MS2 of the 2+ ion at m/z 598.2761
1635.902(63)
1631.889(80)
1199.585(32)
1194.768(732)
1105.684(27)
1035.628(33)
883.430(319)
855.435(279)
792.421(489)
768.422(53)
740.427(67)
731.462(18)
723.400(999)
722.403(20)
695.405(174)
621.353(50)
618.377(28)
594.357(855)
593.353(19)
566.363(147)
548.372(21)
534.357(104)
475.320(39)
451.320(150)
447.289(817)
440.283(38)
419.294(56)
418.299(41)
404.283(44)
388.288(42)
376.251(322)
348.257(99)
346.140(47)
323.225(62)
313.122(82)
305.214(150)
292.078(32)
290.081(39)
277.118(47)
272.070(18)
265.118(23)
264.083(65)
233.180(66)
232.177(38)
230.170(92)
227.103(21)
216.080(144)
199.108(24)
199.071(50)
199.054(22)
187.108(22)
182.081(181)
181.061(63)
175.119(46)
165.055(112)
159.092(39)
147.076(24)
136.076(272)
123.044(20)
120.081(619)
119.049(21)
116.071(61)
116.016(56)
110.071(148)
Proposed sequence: (+304.21)-AAFEC(+57.02)MY (0.98)
Mods: a TMTpro tag on the N-terminus and carbamidomethylation on C5
Chemical formula: C47[13C]7H79N9[15N]2O15S2
Calculated monoisotopic mass: 1194.5374 Da
Mass error: +0.2 ppm
Intensity explained: 62%
Bond coverage: 6 of 6
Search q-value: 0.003
Precursor neutral mass: 1194.538 Da
Order not shown by the fragments: none
Fragment matches:
120.081,imm F
136.076,imm Y
182.081,y1
264.083,internal-C(+57.02)M-28
272.070,internal-EC(+57.02)-18
277.118,internal-FE
290.081,internal-EC(+57.02)
292.078,internal-C(+57.02)M
305.214,cleaved tag
313.122,y2
348.257,a1
376.251,b1
419.294,a2
447.289,b2
566.363,a3
594.357,b3
695.405,a4
723.400,b4
855.435,a5
883.430,b5

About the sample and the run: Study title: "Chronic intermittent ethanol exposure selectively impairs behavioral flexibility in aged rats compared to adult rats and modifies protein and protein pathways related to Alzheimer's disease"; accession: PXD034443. Species of origin: Rattus norvegicus. Sample details: material: hippocampus; time: aged (70 weeks old at start); tmt mix: ethanol gavage and water gavage rats; fraction: 22. The protease here was trypsin. The instrument was Q Exactive HF.